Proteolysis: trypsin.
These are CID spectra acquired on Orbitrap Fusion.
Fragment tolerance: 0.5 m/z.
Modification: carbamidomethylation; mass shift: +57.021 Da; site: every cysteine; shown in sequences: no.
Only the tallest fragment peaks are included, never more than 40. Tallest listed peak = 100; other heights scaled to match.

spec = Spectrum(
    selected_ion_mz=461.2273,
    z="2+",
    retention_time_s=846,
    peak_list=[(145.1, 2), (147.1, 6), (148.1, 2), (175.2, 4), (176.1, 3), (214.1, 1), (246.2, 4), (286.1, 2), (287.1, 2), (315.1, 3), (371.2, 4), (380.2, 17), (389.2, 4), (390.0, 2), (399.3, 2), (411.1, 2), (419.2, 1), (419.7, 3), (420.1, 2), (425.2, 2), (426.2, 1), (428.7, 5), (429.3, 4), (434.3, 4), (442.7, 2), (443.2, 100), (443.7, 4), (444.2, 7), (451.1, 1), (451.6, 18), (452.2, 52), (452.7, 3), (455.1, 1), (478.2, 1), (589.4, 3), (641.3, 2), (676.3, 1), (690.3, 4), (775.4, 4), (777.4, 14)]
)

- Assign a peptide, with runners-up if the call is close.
  GSSTEDVVK
P(correct): 98%

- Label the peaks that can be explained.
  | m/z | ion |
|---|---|
| 443.2 | y4-NH3 |
| 452.2 | precursor-H2O++ |
| 380.2 | y7-H2O++ |
| 777.4 | y7 |
| 147.1 | y1 |
| 775.4 | b8 |
| 690.3 | y6 |
| 389.2 | y7++ |
| 246.2 | y2 |
| 315.1 | b4-H2O |
| 589.4 | y5 |
| 145.1 | b2 |
| 676.3 | b7 |

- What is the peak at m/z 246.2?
  At m/z 246.2: y2, corresponding to the last 2 residues (VK), charge 1+.